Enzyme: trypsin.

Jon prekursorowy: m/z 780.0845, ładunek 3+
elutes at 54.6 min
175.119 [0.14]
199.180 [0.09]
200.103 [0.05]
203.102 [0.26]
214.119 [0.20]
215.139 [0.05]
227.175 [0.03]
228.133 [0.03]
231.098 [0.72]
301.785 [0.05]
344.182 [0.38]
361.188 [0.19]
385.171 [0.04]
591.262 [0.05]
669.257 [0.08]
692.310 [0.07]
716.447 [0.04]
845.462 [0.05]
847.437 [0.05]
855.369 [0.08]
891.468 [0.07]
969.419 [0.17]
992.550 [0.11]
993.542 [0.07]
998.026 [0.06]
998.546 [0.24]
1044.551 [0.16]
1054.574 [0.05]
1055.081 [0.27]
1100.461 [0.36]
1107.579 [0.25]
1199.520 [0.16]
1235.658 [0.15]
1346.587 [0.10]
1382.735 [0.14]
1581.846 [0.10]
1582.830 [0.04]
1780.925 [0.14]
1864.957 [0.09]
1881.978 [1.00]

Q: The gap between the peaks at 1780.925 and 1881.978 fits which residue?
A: They sit 101.053 apart, and that matches threonine (T) (residue mass 101.048).

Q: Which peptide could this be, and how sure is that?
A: TELITAQAQFKDFETNVVKR [0.99]

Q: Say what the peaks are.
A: 175.119 is y1 | 199.180 is int(LI-28) | 200.103 is int(AQ) | 203.102 is a2 | 215.139 is int(IT) | 227.175 is int(LI) | 231.098 is b2 | 344.182 is b3 | 716.447 is y6 | 992.550 is y8 | 998.026 is y17^2+ | 1054.574 is y18^2+ | 1107.579 is y9 | 1235.658 is y10 | 1382.735 is y11 | 1581.846 is y13 | 1780.925 is y15 | 1864.957 is y16-17 | 1881.978 is y16
Probably co-isolated: VNFVMNYTDVDDK (2+), giving 214.119 is b2 | 361.188 is b3 | 591.262 is y5 | 692.310 is y6 | 855.369 is y7 | 969.419 is y8 | 1100.461 is y9 | 1199.520 is y10 | 1346.587 is y11